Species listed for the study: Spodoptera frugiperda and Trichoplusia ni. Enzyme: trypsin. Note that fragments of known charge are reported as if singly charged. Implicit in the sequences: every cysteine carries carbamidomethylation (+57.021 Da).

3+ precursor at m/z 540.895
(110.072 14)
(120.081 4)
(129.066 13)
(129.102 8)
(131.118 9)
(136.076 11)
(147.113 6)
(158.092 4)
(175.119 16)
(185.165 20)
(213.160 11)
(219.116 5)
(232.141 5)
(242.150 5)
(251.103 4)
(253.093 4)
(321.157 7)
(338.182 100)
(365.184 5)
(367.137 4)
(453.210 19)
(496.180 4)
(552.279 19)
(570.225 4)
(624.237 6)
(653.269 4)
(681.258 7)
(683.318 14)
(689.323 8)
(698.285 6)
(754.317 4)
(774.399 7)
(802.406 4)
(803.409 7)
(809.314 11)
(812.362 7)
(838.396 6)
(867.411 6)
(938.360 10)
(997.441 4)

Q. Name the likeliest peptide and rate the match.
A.
#1 GANDHEGQEMVDYR - almost certain, 99%

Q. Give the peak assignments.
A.
imm(H)	110.07
b2	129.07
imm(Y)	136.08
y1-17	158.09
y1	175.12
int(DH)	253.09
y2-17	321.16
y2	338.18
int(NDH)	367.14
y3	453.21
int(NDHE)	496.18
y4	552.28
b6	624.24
b7	681.26
y5	683.32
b8	809.31
y6	812.36
b9	938.36
y8	997.44

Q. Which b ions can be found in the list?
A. b2, b6, b7, b8 and b9.